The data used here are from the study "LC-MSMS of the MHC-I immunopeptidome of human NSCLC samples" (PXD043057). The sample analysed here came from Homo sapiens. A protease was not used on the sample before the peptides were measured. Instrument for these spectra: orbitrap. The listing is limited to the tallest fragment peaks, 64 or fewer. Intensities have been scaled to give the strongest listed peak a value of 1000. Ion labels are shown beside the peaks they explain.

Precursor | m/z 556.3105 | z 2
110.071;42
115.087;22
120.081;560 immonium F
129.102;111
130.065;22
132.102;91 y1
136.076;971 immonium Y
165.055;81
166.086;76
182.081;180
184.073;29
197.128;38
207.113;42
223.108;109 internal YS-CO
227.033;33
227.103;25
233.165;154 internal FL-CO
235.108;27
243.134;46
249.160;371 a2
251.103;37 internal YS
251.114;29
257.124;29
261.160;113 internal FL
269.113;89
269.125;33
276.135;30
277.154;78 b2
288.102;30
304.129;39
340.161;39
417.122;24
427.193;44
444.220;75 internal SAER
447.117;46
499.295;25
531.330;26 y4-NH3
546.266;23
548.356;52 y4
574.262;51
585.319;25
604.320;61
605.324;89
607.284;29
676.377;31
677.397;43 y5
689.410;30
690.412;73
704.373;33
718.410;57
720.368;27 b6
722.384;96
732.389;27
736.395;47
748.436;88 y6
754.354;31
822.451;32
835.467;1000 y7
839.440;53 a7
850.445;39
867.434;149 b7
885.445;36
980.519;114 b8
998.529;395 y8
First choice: IYSAERFLI
Probability: 99%
Mods: none | Chemical formula: C53H82N12O14 | Precursor error: -0.8 ppm | Matched intensity: 69% | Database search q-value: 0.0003 | Species: Homo sapiens | Order not shown by the fragments: none